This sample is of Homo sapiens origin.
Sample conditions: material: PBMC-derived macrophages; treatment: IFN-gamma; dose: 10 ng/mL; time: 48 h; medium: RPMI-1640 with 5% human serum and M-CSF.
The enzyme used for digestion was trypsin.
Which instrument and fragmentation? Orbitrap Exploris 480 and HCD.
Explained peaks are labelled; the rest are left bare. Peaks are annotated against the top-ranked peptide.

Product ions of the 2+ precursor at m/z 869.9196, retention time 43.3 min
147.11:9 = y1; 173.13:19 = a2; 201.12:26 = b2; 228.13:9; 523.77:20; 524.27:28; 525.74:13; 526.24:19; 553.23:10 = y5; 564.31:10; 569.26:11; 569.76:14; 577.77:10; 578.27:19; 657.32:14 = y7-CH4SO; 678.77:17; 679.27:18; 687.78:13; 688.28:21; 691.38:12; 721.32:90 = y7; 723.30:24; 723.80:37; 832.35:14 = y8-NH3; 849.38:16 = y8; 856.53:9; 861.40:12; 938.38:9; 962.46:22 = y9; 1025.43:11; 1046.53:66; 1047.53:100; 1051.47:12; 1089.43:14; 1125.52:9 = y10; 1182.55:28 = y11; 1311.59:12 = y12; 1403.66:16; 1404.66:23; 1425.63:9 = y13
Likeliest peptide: SLLNEGYLQPAGDM[Oxidation]SK - 99%
Monoisotopic mass: 1737.8244 Da
Error: +0.2 ppm
Intensity explained: 33%
Protein match: Pleckstrin (PLEK, P08567)
Protein's organism: Homo sapiens
Residues the ladder does not order: S1-L2, P10-A11, G12-S15